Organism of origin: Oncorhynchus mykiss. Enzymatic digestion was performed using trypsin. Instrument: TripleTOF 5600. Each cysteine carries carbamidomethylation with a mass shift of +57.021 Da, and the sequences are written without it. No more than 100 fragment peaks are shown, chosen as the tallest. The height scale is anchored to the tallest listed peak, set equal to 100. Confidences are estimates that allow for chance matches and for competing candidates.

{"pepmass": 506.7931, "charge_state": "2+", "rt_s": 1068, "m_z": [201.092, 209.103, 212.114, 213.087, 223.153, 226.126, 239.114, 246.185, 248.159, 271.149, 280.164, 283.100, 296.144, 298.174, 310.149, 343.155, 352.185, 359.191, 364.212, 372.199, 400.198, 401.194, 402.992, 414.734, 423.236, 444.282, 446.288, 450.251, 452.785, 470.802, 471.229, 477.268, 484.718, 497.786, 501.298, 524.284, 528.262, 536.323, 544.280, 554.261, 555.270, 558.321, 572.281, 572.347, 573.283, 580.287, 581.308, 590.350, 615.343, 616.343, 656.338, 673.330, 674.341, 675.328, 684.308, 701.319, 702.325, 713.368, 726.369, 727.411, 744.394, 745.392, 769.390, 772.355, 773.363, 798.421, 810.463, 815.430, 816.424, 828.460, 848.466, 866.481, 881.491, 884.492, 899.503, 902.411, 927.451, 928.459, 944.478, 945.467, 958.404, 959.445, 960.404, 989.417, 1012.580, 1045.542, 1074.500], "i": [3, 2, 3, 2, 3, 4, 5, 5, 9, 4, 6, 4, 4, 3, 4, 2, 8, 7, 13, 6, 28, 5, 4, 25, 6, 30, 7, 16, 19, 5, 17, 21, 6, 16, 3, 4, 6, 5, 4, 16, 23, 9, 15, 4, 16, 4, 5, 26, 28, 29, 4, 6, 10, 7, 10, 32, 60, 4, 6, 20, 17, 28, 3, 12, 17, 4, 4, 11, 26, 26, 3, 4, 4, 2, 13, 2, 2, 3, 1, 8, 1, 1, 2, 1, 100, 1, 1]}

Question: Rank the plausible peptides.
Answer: IATHLTQTK, confident

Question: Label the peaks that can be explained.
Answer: 248.159 (y2), 477.268 (y4), 590.350 (y5), 727.411 (y6), 364.212 (y6^2+), 828.460 (y7), 414.734 (y7^2+), 899.503 (y8), 450.251 (y8^2+), 423.236 (b4), 536.323 (b5), 866.481 (b8), 359.191 (y3-NH3), 572.347 (y5-H2O), 881.491 (y8-H2O), 848.466 (b8-H2O), 497.786 (precursor-H2O^2+), 1012.580 (precursor)

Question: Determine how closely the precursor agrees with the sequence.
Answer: The calculated value is m/z 506.7929, and the resulting error is +0.3 ppm.